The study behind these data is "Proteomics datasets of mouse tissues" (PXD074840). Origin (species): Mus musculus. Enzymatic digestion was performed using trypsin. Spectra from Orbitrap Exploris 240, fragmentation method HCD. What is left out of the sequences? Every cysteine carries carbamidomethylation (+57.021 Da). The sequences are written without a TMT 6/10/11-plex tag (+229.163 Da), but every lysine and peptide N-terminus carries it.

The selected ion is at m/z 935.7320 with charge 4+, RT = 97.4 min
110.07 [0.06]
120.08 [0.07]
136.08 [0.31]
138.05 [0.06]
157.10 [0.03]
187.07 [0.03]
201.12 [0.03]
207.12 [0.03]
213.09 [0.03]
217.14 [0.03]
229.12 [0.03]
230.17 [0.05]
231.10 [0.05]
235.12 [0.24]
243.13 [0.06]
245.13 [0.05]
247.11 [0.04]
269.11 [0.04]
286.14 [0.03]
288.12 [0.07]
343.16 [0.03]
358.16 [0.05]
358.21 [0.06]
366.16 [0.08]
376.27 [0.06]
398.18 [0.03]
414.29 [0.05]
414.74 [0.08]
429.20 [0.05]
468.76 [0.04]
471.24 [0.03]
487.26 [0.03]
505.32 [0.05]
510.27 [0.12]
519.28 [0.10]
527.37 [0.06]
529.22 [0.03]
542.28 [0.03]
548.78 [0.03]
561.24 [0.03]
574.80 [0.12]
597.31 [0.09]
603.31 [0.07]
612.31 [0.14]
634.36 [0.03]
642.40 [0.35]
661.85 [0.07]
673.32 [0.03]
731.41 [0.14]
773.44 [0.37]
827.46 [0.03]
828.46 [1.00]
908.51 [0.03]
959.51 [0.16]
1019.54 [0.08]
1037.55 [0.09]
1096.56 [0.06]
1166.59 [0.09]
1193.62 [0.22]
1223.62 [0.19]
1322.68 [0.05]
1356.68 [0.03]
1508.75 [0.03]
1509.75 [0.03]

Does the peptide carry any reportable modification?
No modifications to list.

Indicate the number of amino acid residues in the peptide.
Number of residues: 28.

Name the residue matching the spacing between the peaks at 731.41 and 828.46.
The step is 97.05; proline (P) has residue mass 97.05 and matches it.

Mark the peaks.
  110.07 immonium H
  136.08 immonium Y
  157.10 int(GV)
  187.07 int(EG)
  201.12 int(ID-CO)
  207.12 int(PH-CO)
  213.09 int(TE-H2O)
  217.14 int(IM-CO)
  229.12 int(ID)
  230.17 tag ion
  231.10 int(TE)
  235.12 int(PH)
  243.13 int(LE)
  245.13 int(IM)
  269.11 int(HM)
  286.14 int(EGV)
  288.12 int(TEG)
  343.16 int(GVAD)
  358.16 int(DLE)
  358.21 int(IMI)
  366.16 int(PHM)
  376.27 y1
  398.18 int(YPH)
  414.29 b2
  414.74 y5++
  429.20 int(ADLE)
  471.24 int(DLEI)
  487.26 int(LEIM)
  505.32 y2
  527.37 b3
  529.22 int(YPHM)
  548.78 y7++
  561.24 int(YYPH)
  597.31 y8++
  634.36 y3
  642.40 b4
  731.41 y4
  773.44 b5
  828.46 y5
  959.51 y6
  1019.54 b7-H2O
  1037.55 b7
  1096.56 y7
  1166.59 b8
  1193.62 y8
  1223.62 b9
  1322.68 b10
  1356.68 y9
  1508.75 b12
  1509.75 b12 isotope

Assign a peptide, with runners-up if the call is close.
AIIDMYTEGVADLEIMILYYPHMPPEEK
Estimated probability: 99%

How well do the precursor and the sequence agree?
The m/z should be 935.7324 in theory, so the error is -0.4 ppm.

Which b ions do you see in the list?
b2, b3, b4, b5, b7, b8, b9, b10 and b12.

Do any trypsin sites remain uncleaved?
None were missed.